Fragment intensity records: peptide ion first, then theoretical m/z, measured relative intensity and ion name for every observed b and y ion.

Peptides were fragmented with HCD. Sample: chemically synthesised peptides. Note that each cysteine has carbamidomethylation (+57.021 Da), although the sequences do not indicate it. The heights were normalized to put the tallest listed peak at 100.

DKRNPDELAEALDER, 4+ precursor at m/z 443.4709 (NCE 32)
175.119:24% [y(1)]
266.640:8% [y(4)^2]
304.162:97% [y(2)]
306.167:2% [b(5)^2]
363.680:9% [b(6)^2]
419.188:100% [y(3)]
428.201:16% [b(7)^2]
484.743:30% [b(8)^2]
514.273:3% [b(4)]
520.262:27% [b(9)^2]
532.273:33% [y(4)]
584.783:22% [b(10)^2]
603.310:20% [y(5)]
620.302:7% [b(11)^2]
726.353:7% [b(6)]
732.352:4% [y(6)]
855.396:11% [b(7)]
968.480:5% [b(8)]
1039.517:4% [b(9)]

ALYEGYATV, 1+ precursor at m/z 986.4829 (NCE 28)
185.128:24% [b(2)]
219.134:40% [y(2)]
290.171:11% [y(3)]
348.192:56% [b(3)]
453.234:9% [y(4)]
477.234:32% [b(4)]
510.256:10% [y(5)]
534.256:100% [b(5)]
639.298:29% [y(6)]
697.319:99% [b(6)]
768.356:72% [b(7)]
802.362:24% [y(7)]
869.404:47% [b(8)]

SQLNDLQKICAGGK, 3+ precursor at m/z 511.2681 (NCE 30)
147.113:5% [y(1)]
204.134:3% [y(2)]
216.098:40% [b(2)]
261.156:6% [y(3)]
329.182:2% [b(3)]
332.193:7% [y(4)]
367.205:3% [y(7)^2]
431.234:3% [y(8)^2]
487.776:11% [y(9)^2]
492.223:18% [y(5)]
545.290:14% [y(10)^2]
558.252:1% [b(5)]
602.311:41% [y(11)^2]
605.308:19% [y(6)]
658.853:100% [y(12)^2]
722.882:1% [y(13)^2]
733.403:16% [y(7)]
861.461:12% [y(8)]
974.545:5% [y(9)]
1089.572:4% [y(10)]

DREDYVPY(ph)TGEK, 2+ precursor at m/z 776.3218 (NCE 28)
147.113:12% [y(1)]
272.135:3% [b(2)]
276.155:4% [y(2)]
333.177:10% [y(3)]
401.178:4% [b(3)]
434.225:10% [y(4)]
516.205:25% [b(4)]
677.254:5% [y(5)]
679.268:18% [b(5)]
718.808:45% [y(11)^2]
774.307:91% [y(6)]
778.337:100% [b(6)]
873.375:13% [y(7)]
875.389:3% [b(7)]
1036.439:17% [y(8)]
1118.419:9% [b(8)]
1151.466:2% [y(9)]
1219.467:4% [b(9)]
1276.488:5% [b(10)]
1280.508:3% [y(10)]
1405.531:16% [b(11)]

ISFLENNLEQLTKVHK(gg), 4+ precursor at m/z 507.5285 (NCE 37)
201.123:42% [b(2)]
209.131:3% [y(4)^3]
261.156:75% [y(1)]
348.192:28% [b(3)]
363.716:9% [y(5)^2]
398.215:100% [y(2)]
461.276:9% [b(4)]
484.288:13% [y(7)^2]
497.283:28% [y(3)]
548.809:21% [y(8)^2]
605.351:15% [y(9)^2]
625.378:29% [y(4)]
662.373:13% [y(10)^2]
704.361:19% [b(6)]
719.394:12% [y(11)^2]
726.426:64% [y(5)]
783.915:10% [y(12)^2]
839.510:41% [y(6)]
967.568:20% [y(7)]
1096.611:18% [y(8)]
1209.695:7% [y(9)]

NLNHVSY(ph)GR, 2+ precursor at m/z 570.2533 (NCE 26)
175.119:3% [y(1)]
228.134:32% [b(2)]
232.140:3% [y(2)]
342.177:10% [b(3)]
399.668:38% [y(6)^2]
456.690:100% [y(7)^2]
475.170:7% [y(3)]
479.236:30% [b(4)]
513.232:28% [y(8)^2]
562.202:86% [y(4)]
578.305:32% [b(5)]
661.271:59% [y(5)]
665.337:3% [b(6)]
798.329:44% [y(6)]
908.366:1% [b(7)]
912.372:31% [y(7)]
965.388:2% [b(8)]

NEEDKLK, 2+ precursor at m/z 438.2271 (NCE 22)
147.113:22% [y(1)]
244.093:47% [b(2)]
260.197:9% [y(2)]
373.135:6% [b(3)]
381.206:23% [y(6)^2]
388.292:15% [y(3)]
488.162:10% [b(4)]
503.319:20% [y(4)]
616.257:4% [b(5)]
632.361:100% [y(5)]
729.341:14% [b(6)]
761.404:23% [y(6)]

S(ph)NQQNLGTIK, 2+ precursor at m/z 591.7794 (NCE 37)
147.113:100% [y(1)]
260.197:43% [y(2)]
361.245:19% [y(3)]
418.266:77% [y(4)]
531.350:46% [y(5)]
645.393:78% [y(6)]
773.452:76% [y(7)]
901.510:10% [y(8)]

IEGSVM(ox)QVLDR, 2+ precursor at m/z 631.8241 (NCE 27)
175.119:10% [y(1)]
243.134:60% [b(2)]
290.146:15% [y(2)]
300.155:10% [b(3)]
387.187:7% [b(4)]
389.200:6% [y(6)^2]
403.230:23% [y(3)]
438.734:6% [y(7)^2]
482.250:3% [y(8)^2]
486.256:3% [b(5)]
502.298:12% [y(4)]
510.761:15% [y(9)^2]
575.282:18% [y(10)^2]
630.357:23% [y(5)]
633.291:1% [b(6)]
761.350:2% [b(7)]
777.392:42% [y(6)]
860.418:4% [b(8)]
876.461:16% [y(7)]
963.493:11% [y(8)]
1020.514:100% [y(9)]
1088.529:2% [b(10)]
1149.557:20% [y(10)]

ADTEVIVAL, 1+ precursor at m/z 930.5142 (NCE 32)
187.071:4% [b(2)]
203.139:7% [y(2)]
288.119:13% [b(3)]
302.207:2% [y(3)]
417.162:56% [b(4)]
516.230:100% [b(5)]
629.314:38% [b(6)]
728.383:7% [b(7)]
799.420:2% [b(8)]

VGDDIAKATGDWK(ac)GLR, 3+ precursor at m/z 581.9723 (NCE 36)
157.097:17% [b(2)]
175.119:19% [y(1)]
272.124:8% [b(3)]
345.224:29% [y(3)]
387.151:9% [b(4)]
515.330:23% [y(4)]
587.322:26% [y(10)^2]
622.841:16% [y(11)^2]
679.383:9% [y(12)^2]
701.409:57% [y(5)]
736.896:7% [y(13)^2]
794.410:7% [y(14)^2]
816.436:13% [y(6)]
822.921:25% [y(15)^2]
873.458:33% [y(7)]
974.505:66% [y(8)]
1045.542:100% [y(9)]
1173.637:37% [y(10)]
1244.675:31% [y(11)]

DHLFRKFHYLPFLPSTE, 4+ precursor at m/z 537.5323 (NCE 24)
148.060:62% [y(1)]
249.108:34% [y(2)]
253.093:4% [b(2)]
336.140:2% [y(3)]
366.177:2% [b(3)]
433.193:15% [y(4)]
453.244:77% [b(10)^3]
485.595:10% [b(11)^3]
534.617:12% [b(12)^3]
572.312:40% [b(13)^3]
604.663:5% [b(14)^3]
622.820:2% [b(9)^2]
633.674:5% [b(15)^3]
675.840:2% [y(11)^2]
679.362:27% [b(10)^2]
790.398:2% [y(7)]
801.422:49% [b(12)^2]
857.964:100% [b(13)^2]
950.007:3% [b(15)^2]

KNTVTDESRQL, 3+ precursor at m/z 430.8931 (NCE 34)
132.102:17% [y(1)]
243.145:29% [b(2)]
260.160:4% [y(2)]
272.658:4% [b(5)^2]
344.193:40% [b(3)]
374.185:19% [y(6)^2]
416.262:19% [y(3)]
443.261:41% [b(4)]
503.294:100% [y(4)]
516.259:7% [b(9)^2]
524.767:4% [y(9)^2]
544.309:5% [b(5)]
580.289:5% [b(10)^2]
632.336:49% [y(5)]
659.336:21% [b(6)]
747.363:40% [y(6)]
788.378:1% [b(7)]
848.411:9% [y(7)]